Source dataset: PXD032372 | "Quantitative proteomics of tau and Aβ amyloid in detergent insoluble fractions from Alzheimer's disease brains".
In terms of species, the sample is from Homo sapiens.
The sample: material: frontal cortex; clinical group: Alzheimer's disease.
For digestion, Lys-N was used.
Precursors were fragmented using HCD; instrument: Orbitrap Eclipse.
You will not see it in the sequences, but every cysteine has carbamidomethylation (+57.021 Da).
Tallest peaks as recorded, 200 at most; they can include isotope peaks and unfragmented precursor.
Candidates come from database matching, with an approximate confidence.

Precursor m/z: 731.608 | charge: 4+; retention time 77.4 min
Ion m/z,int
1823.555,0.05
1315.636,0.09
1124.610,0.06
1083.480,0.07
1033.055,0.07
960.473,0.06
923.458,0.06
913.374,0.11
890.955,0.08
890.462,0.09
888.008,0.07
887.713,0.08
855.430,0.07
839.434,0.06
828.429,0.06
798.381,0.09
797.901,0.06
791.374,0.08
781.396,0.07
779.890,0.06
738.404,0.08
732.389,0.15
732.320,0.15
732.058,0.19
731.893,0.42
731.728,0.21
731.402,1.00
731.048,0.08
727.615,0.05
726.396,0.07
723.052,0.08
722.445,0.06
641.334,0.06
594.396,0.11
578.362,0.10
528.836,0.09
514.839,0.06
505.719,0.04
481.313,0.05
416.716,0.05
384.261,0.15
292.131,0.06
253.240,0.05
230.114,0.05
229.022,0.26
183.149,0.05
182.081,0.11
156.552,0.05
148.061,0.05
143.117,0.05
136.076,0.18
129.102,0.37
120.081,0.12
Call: KGVVPLAGTDGETTTQGLDGLSERCAQY
ID confidence: good
Modified residues: only the fixed ones; Formula: C122H199N35O46S; Calculated mass: 2922.4029 Da; Taxon: Homo sapiens; Measured neutral mass: 2922.403 Da; Residues the ladder does not order: K1-V4, A7-G8, T9-E12, T13-D19, G20-L21, S22-Q27
Annotated peaks:
y1 182.081
y7 913.374
y9 1083.480
b4 384.261
b5 481.313
b6 594.396
b8 722.445
b12 1124.610
y2-H2O 292.131
b17-H2O(2+) 797.901
internal-AGT 230.114
Imm-Y 136.076